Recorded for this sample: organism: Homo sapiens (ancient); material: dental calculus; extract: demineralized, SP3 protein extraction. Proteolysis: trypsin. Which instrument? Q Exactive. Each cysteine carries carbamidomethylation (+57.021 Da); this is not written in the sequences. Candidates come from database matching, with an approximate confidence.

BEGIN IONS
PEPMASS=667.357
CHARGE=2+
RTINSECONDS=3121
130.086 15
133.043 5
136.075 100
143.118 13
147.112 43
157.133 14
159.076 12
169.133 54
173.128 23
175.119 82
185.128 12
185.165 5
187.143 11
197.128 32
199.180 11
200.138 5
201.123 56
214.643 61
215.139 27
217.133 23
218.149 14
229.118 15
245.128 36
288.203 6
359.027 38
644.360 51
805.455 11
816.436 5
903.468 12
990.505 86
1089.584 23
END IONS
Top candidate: FPVSSTAPTLDAK, near certain
Modified residues: none
Calculated monoisotopic mass: 1332.6925 Da
Cleavages seen: 7 of 12
Residues whose order the peaks leave open: F1-P2, T6-A7, P8-D11
Peak assignments: 130.09 -> y1-NH3, 147.11 -> y1, 169.13 -> int(PV-CO), 187.14 -> int(TL-CO), 197.13 -> int(PV), 200.14 -> y2-H2O, 201.12 -> y2-NH3, 215.14 -> int(TL), 217.13 -> a2, 218.15 -> y2, 229.12 -> int(LD), 245.13 -> b2, 644.36 -> y6, 816.44 -> y8, 903.47 -> y9, 990.51 -> y10, 1089.58 -> y11